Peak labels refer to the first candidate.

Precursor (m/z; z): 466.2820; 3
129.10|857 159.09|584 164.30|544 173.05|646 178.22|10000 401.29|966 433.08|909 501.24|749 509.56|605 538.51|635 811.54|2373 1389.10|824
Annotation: {"811.54": "y(7)", "401.29": "y(3)", "173.05": "b(2)", "159.09": "Imm-W"}
Putative peptide: DGVWKPTLVILR
Chance of being right: 0.90
PTMs: none
Calculated monoisotopic mass: 1395.8238 Da
Error: +0.3 ppm
Share of listed intensity explained: 23%
Backbone bonds with an ion: 3 of 11
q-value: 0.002
Taxon: Homo sapiens
Neutral mass: 1395.824 Da

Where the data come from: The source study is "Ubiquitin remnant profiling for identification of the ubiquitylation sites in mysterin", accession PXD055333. The specimen is from Homo sapiens. Conditions of this sample: strain: HEK293T; material: cells; genotype: mysterin ATPase mutant (K2426A/K2775A) overexpression; extract: K-ε-GG ubiquitin remnant peptide enrichment. The proteins underwent trypsin digestion. Which instrument and fragmentation? Orbitrap Fusion Lumos and HCD.